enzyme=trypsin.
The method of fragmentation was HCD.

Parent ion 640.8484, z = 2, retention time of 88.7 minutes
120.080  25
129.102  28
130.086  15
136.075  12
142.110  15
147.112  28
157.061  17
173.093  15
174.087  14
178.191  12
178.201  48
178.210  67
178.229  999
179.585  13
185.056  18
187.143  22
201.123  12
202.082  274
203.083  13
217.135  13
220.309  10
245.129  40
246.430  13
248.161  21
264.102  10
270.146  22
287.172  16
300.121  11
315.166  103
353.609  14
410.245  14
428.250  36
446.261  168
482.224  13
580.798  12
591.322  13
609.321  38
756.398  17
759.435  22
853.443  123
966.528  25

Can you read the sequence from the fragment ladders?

The 2+ precursor ion, m/z 640.8484, has neutral mass 1279.682 Da.

With water plus a proton (19.018) as the starting point, the y ladder from the C-terminus reads:
y1 147.112: +128.094 = K
y2 248.161: +101.049 = T
y4 446.261: +198.100 = a gap, perhaps P + T
y5 609.321: +163.060 = Y
y6 756.398: +147.077 = F
y7 853.443: +97.045 = P
y8 966.528: +113.085 = L/I
Last y ion to MH+: 314.16 = a gap, perhaps K + W

b ions in order from the N-terminus, measured from a proton (1.007):
b2 202.082: +201.075 = a gap, perhaps N + S
b3 315.166: +113.084 = L/I
b4 428.250: +113.084 = L/I

Reading, N- to C-terminus: [gap 201.075]LLPFY[gap 198.100]TK (unresolved stretches are given as masses). L = Leu or Ile.

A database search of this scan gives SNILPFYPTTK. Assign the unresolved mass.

The gap of 201.075 is SN, calculated 201.075.
The gap of 198.100 is PT, calculated 198.100.
Total: 1279.681 Da calculated, 1279.682 Da from the precursor.

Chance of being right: 99%
Ions assigned: F immonium at 120.08 | y1-18 at 129.10 | y1-17 at 130.09 | Y immonium at 136.08 | y1 at 147.11 | a2 at 174.09 | b2-17 at 185.06 | b2 at 202.08 | y2 at 248.16 | a3 at 287.17 | b3 at 315.17 | b4 at 428.25 | y4 at 446.26 | y5 at 609.32 | y6 at 756.40 | y7 at 853.44 | y8 at 966.53